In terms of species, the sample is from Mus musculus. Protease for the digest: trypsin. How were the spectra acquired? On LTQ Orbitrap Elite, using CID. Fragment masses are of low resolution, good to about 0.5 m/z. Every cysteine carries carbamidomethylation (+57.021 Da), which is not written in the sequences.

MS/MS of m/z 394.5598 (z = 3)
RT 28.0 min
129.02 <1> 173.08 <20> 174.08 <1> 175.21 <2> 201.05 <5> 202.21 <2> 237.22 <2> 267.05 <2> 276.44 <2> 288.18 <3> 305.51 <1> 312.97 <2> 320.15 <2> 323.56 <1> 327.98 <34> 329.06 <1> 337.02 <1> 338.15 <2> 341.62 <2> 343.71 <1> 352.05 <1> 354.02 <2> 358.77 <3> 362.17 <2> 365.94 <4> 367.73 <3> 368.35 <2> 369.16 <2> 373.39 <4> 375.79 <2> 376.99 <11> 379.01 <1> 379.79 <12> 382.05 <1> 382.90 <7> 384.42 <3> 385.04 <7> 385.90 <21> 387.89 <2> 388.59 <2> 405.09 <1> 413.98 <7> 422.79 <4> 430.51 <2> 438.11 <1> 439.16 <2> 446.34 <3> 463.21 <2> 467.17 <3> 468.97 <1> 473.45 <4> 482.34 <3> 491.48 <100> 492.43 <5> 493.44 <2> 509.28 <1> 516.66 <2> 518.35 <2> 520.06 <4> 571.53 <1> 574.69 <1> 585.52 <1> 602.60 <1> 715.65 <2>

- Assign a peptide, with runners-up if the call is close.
  LSHELELRGK
Confidence in the match: very high

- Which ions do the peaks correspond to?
  y4 (473.45), y7++ (422.79), y8++ (491.48), y8+++ (327.98), b2 (201.05), b4 (467.17), b3-H2O (320.15), a2 (173.08)

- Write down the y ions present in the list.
  y4, y7 and y8.

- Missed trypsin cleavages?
  Count: 1. Location: after R8.